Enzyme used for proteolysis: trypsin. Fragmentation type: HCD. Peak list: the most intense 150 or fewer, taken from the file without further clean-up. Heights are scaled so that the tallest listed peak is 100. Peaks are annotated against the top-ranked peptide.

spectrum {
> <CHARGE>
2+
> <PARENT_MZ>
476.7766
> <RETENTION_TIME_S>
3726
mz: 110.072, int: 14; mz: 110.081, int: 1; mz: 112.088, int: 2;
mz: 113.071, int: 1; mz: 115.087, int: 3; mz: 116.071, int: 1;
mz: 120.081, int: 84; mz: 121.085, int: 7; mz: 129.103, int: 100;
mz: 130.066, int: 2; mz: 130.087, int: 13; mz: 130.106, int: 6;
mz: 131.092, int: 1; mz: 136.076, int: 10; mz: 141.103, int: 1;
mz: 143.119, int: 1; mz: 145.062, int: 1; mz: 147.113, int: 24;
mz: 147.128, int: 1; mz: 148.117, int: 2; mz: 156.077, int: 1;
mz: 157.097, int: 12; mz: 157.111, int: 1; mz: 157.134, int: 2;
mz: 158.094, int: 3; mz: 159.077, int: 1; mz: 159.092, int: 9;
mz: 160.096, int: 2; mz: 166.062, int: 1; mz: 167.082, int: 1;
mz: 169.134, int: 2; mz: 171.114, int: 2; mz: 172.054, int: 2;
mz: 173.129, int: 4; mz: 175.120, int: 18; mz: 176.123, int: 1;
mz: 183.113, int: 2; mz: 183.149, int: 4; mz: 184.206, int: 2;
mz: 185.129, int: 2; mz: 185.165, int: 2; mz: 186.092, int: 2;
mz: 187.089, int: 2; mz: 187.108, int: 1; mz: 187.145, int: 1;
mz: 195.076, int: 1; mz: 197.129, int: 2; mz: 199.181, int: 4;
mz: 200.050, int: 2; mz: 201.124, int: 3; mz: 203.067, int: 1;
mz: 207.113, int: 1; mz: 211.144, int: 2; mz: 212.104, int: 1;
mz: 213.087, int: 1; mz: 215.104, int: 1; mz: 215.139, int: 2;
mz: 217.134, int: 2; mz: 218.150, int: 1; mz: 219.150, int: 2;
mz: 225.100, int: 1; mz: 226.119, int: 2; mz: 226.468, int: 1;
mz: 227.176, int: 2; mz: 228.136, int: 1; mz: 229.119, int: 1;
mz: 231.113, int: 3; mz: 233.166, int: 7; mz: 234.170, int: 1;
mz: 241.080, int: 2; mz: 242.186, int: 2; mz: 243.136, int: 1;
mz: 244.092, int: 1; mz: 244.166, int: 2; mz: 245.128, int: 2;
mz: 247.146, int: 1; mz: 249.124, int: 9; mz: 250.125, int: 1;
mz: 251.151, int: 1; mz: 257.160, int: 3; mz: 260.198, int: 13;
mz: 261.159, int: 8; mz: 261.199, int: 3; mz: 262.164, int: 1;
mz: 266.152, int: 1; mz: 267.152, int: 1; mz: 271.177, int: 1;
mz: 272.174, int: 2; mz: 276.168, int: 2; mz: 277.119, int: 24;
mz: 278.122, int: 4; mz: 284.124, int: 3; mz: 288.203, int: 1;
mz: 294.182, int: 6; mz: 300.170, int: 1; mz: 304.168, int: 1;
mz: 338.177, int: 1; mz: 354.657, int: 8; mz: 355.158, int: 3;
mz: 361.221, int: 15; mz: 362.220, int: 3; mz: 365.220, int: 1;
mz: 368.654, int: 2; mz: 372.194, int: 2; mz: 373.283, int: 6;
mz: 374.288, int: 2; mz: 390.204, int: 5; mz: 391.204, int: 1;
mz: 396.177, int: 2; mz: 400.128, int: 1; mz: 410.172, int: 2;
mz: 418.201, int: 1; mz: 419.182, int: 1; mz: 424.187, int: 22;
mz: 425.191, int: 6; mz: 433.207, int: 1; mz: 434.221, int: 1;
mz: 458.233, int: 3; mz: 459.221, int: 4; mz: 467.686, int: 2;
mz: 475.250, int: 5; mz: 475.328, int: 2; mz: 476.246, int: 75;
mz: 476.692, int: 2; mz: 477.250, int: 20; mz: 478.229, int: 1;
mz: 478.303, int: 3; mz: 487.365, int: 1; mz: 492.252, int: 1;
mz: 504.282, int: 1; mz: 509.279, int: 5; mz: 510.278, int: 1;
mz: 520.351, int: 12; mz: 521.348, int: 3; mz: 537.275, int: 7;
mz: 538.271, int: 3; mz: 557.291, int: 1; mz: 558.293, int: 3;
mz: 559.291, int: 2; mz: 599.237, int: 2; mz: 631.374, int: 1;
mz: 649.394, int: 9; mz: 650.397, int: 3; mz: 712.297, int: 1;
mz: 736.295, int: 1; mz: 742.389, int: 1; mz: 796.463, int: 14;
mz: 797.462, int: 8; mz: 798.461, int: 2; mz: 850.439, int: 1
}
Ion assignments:
* 120.081 = immonium F
* 121.085 = immonium F 13C
* 129.103 = a2+
* 130.087 = y1-NH3+
* 130.106 = a2+ 13C
* 131.092 = y1-NH3+ 13C
* 147.113 = y1+
* 148.117 = y1+ 13C
* 157.097 = b2+
* 199.181 = int. LI-CO
* 219.150 = int. VF-CO
* 227.176 = int. LI
* 233.166 = int. FL-CO
* 234.170 = int. FL-CO 13C
* 242.186 = y2-H2O+
* 247.146 = int. VF
* 249.124 = int. FE-CO
* 250.125 = int. FE-CO 13C
* 260.198 = y2+
* 261.159 = int. FL
* 261.199 = y2+ 13C
* 262.164 = int. FL 13C
* 276.168 = a3+
* 277.119 = int. FE
* 278.122 = int. FE 13C
* 304.168 = b3+
* 372.194 = int. EFL-H2O
* 373.283 = y3+
* 374.288 = y3+ 13C
* 390.204 = int. EFL
* 391.204 = int. EFL 13C
* 424.187 = int. FEF
* 425.191 = int. FEF 13C
* 433.207 = b4+
* 520.351 = y4+
* 537.275 = int. FEFL
* 649.394 = y5+
* 650.397 = y5+ 13C
* 796.463 = y6+
* 797.462 = y6+ 13C
* 798.461 = y6+ 13C2
Likeliest peptide: GVFEFLIK (0.99)
Modifications: none
Chemical formula: C48H73N9O11
Calculated mass: 951.5430 Da
Bonds covered: 6 of 7
Neutral mass: 951.539 Da